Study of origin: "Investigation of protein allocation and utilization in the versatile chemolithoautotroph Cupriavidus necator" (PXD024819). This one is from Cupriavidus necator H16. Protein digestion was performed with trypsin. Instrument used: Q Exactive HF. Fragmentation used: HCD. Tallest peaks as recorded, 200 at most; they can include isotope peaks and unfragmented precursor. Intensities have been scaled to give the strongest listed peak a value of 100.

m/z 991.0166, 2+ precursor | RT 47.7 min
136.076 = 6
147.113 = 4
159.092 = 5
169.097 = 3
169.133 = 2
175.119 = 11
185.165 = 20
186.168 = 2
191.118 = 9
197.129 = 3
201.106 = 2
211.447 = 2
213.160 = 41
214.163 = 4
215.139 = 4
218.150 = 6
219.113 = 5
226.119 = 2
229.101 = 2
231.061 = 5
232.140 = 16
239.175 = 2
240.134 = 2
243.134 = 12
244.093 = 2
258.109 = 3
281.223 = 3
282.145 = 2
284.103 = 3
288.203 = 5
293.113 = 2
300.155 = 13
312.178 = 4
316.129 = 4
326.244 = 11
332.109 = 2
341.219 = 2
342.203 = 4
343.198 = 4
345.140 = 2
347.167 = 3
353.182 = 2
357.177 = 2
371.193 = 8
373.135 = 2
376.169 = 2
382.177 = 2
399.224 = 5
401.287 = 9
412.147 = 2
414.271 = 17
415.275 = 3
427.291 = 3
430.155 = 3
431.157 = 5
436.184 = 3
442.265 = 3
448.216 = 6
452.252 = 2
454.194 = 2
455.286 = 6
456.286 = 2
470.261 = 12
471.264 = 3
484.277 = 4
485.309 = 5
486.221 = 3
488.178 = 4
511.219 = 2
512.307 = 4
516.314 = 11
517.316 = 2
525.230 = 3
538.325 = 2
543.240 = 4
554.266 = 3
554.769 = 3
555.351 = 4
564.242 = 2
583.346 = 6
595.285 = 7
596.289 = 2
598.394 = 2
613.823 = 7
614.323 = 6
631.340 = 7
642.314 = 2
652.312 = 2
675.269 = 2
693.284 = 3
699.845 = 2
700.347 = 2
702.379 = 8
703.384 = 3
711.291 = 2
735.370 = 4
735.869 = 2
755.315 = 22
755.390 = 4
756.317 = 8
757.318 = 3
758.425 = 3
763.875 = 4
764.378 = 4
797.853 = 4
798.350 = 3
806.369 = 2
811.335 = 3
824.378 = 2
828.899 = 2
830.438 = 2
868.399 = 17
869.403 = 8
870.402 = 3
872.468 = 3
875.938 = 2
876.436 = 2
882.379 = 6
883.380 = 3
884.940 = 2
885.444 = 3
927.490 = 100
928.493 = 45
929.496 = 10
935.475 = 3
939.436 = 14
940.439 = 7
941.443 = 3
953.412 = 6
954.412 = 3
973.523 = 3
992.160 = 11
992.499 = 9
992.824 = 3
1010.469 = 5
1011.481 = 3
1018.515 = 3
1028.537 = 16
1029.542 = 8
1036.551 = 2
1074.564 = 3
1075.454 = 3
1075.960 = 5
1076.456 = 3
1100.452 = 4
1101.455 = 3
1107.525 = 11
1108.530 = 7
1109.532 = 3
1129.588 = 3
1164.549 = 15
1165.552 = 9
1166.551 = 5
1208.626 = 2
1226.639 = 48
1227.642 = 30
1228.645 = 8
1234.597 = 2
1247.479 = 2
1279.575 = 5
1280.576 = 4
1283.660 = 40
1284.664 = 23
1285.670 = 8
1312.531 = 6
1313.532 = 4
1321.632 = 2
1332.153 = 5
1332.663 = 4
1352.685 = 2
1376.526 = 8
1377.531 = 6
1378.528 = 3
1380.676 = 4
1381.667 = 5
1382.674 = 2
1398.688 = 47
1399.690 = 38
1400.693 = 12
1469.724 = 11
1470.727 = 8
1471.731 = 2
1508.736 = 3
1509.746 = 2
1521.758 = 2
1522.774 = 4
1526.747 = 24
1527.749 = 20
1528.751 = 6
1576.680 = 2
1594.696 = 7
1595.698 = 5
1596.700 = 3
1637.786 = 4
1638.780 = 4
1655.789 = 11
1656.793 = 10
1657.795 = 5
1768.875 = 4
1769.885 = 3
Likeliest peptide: LVIEGANGPTTPEADDILR
Reliability: confident, 98%
Formula: C85H141N23O31
Precursor error: +1.1 ppm
Intensity explained: 33%
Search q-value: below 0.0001
Residues the ladder does not order: L1-V2, N7-E13
Peak labels: 175.119 (y1), 185.165 (a2), 186.168 (a2 13C), 213.160 (b2), 214.163 (b2 13C), 258.109 (EGA internal), 282.145 (IEG-H2O internal), 288.203 (y2), 300.155 (IEG internal), 326.244 (b3), 342.203 (VIE internal), 357.177 (GPTT internal), 371.193 (IEGA internal), 399.224 (VIEG internal), 401.287 (y3), 427.291 (a4), 455.286 (b4), 456.286 (b4 13C), 512.307 (b5), 516.314 (y4), 517.316 (y4 13C), 555.351 (a6), 583.346 (b6), 631.340 (y5), 699.845 (y13++), 700.347 (y13++ 13C), 702.379 (y6), 703.384 (y6 13C), 735.370 (y14++), 735.869 (y14++ 13C), 763.875 (y15++), 764.378 (y15++ 13C), 875.938 (y17-H2O++), 876.436 (y17-H2O++ 13C), 884.940 (y17++), 885.444 (y17++ 13C), 1380.676 (y13-H2O), 1381.667 (y13-NH3), 1382.674 (y13-NH3 13C), 1398.688 (y13), 1399.690 (y13 13C), 1400.693 (y13 13C2), 1469.724 (y14), 1470.727 (y14 13C), 1471.731 (y14 13C2), 1508.736 (y15-H2O), 1509.746 (y15-H2O 13C), 1526.747 (y15), 1527.749 (y15 13C), 1528.751 (y15 13C2), 1637.786 (y16-H2O), 1638.780 (y16-H2O 13C), 1655.789 (y16), 1656.793 (y16 13C), 1657.795 (y16 13C2), 1768.875 (y17), 1769.885 (y17 13C)